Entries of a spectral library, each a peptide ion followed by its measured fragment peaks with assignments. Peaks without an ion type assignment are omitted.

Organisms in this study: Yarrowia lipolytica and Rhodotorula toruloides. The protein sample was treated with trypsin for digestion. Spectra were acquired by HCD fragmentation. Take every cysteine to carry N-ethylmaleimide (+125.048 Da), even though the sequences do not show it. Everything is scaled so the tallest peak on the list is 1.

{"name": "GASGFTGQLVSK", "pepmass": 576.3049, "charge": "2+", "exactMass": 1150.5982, "moz": [120.080, 129.066, 129.102, 147.112, 216.096, 234.144, 273.117, 333.213, 503.274, 567.298, 631.378, 732.423, 879.493, 936.520, 1023.545], "i": [0.460, 0.225, 0.108, 0.207, 0.142, 0.453, 0.132, 0.155, 0.273, 0.268, 0.472, 1.000, 0.321, 0.341, 0.336], "annotation": ["Imm-F", "b2", "y1-H2O", "y1", "b3", "y2", "b4", "y3", "y10-H2O++", "p-H2O++", "y6", "y7", "y8", "y9", "y10"]}
Posterior probability: 99%

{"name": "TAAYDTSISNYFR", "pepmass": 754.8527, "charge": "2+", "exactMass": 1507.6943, "moz": [136.075, 145.096, 173.091, 175.117, 226.119, 244.128, 322.188, 350.135, 379.198, 407.195, 542.759, 599.283, 624.289, 686.323, 799.409, 886.438, 987.487, 1084.494, 1102.515, 1247.569, 1265.577, 1336.616], "i": [0.230, 0.376, 0.448, 0.061, 0.060, 0.557, 0.076, 0.137, 0.076, 0.083, 0.072, 0.081, 0.091, 0.589, 0.276, 0.515, 0.701, 0.084, 1.000, 0.071, 0.565, 0.419], "annotation": ["Imm-Y", "a2", "b2", "y1", "b3-H2O", "b3", "y2", "int(AYD)", "a4", "b4", "y9-H2O++", "y4", "y10-H2O++", "y5", "y6", "y7", "y8", "y9-H2O", "y9", "y10-H2O", "y10", "y11"]}
Posterior probability: 99%

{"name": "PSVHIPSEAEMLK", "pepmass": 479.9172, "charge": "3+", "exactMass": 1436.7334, "moz": [110.070, 129.101, 130.085, 147.112, 157.096, 185.091, 211.113, 260.196, 267.654, 324.166, 350.218, 391.237, 393.224, 421.219, 437.250, 443.719, 452.725, 473.915, 506.307, 514.216, 516.295, 520.280, 524.260, 534.302, 591.318, 645.254, 670.850, 720.362, 807.390, 886.431, 904.443, 1047.509], "i": [0.306, 0.067, 0.060, 0.107, 0.050, 0.057, 0.061, 0.038, 0.074, 0.063, 0.047, 0.045, 0.199, 0.784, 0.048, 0.047, 1.000, 0.078, 0.108, 0.070, 0.038, 0.040, 0.061, 0.242, 0.092, 0.063, 0.073, 0.157, 0.355, 0.047, 0.694, 0.045], "annotation": ["Imm-H", "y1-H2O", "y1-NH3", "y1", "a2", "b2", "b4++", "y2", "b5++", "int(SVH)", "int(VHI)", "y3", "a4", "b4", "int(SVHI)", "y8-H2O++", "y8++", "p-H2O+++", "a5", "int(PSEAE)", "b5-H2O", "y4", "b10++", "b5", "y5", "int(PSEAEM)", "y12++", "y6", "y7", "y8-H2O", "y8", "b10"]}
Posterior probability: 99%

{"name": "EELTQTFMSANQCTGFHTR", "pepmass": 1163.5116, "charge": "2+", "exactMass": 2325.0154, "moz": [259.090, 354.166, 372.173, 413.223, 455.211, 1188.521, 1189.524, 1259.549, 1346.583, 1347.598, 1477.622, 1478.625, 1624.689, 1725.737, 1726.727], "i": [0.327, 0.199, 0.187, 0.307, 0.237, 0.294, 0.416, 0.213, 0.822, 1.000, 0.504, 0.758, 0.206, 0.247, 0.369], "annotation": ["b2", "b3-H2O", "b3", "y3", "b4-H2O", "y9", "y9 isotope", "y10", "y11", "y11 isotope", "y12", "y12 isotope", "y13", "y14", "y14 isotope"]}
Posterior probability: 99%